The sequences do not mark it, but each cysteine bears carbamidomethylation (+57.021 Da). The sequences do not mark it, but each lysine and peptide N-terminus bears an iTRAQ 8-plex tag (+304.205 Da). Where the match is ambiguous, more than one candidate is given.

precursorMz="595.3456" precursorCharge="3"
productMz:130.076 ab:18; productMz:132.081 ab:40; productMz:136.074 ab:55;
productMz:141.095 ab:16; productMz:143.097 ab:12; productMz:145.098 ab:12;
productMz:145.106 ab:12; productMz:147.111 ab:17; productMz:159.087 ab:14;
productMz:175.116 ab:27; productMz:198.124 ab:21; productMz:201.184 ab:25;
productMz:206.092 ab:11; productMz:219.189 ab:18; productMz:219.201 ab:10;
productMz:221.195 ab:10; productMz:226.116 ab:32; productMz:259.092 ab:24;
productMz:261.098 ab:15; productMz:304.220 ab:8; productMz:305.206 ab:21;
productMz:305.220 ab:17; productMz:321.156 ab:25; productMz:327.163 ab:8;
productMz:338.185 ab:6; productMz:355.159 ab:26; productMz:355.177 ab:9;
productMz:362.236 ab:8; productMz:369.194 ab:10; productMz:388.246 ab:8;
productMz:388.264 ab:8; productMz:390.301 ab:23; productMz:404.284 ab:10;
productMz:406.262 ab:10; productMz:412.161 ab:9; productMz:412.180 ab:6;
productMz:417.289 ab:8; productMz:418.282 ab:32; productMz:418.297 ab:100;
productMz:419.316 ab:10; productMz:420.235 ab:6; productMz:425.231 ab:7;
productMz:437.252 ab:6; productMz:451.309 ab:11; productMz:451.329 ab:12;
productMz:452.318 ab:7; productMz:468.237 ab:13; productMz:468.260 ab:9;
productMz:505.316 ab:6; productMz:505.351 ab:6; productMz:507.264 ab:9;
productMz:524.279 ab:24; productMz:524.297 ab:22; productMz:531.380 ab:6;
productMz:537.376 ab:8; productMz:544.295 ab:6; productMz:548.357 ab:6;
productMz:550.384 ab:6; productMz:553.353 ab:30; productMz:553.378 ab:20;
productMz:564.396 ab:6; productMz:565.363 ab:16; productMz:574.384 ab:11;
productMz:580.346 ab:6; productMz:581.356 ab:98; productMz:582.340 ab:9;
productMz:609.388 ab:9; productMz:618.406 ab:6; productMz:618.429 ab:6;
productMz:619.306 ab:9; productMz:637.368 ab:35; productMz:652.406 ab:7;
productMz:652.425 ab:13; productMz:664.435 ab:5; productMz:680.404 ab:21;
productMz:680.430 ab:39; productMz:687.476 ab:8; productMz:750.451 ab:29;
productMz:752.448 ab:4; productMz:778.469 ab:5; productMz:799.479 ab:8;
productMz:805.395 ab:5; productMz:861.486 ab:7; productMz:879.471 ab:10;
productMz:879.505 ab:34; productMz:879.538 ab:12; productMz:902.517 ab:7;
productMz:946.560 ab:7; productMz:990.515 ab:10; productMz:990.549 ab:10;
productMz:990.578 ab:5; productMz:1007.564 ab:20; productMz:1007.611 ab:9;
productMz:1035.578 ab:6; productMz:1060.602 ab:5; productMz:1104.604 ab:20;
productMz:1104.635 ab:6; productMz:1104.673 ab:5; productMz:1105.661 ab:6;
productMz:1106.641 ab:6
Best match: LYVPQELISVYR - 0.99
Formula: C77[13C]7H134N19[15N]O22; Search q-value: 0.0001; Measured neutral mass: 1783.015 Da
Fragment assignments:
418.297 → b1
581.356 → b2
136.074 → immonium Y
680.430 → b3
637.368 → y5
879.505 → y7
750.451 → y6
175.116 → y1
355.159 → internal PQE
321.156 → y2-NH3
524.279 → y4
390.301 → a1
1104.604 → y9
1007.564 → y8
652.425 → a3
990.515 → y8-NH3
507.264 → y4-NH3
861.486 → y7-H2O
338.185 → y2
437.252 → y3
544.295 → y9-NH3^2

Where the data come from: Taxon: Arachis hypogaea. Sample conditions: run type: fraction series; material: shell; extract: high-pH reversed-phase peptide fraction; itraq channels: mixed treatment conditions. Protein cleavage by trypsin. Source instrument: TripleTOF 5600.